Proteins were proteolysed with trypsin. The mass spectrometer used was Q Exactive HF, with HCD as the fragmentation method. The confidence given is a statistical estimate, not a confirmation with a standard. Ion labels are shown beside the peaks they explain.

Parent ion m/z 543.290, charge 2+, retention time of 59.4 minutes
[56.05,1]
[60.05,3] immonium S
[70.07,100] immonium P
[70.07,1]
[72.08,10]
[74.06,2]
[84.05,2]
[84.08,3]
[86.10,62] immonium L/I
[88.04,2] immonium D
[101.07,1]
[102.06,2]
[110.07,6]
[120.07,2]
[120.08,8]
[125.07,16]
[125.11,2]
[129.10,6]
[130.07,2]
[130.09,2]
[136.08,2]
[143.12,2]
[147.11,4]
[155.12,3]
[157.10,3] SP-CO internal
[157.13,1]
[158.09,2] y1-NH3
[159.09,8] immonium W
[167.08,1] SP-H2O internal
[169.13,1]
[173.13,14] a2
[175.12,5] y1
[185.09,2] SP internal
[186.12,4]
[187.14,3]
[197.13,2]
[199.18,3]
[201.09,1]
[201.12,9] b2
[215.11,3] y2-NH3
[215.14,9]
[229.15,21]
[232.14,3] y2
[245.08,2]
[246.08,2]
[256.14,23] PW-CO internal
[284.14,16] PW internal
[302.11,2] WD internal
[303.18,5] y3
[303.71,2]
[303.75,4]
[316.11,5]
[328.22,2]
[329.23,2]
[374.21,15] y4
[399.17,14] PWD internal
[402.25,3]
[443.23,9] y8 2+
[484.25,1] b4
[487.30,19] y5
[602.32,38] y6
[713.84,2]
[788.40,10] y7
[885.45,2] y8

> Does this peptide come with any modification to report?
None.

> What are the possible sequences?
LSPWDLAAGR [firm]

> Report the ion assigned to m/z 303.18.
That peak, m/z 303.18, is y3: the last 3 residues (AGR), charge 1+.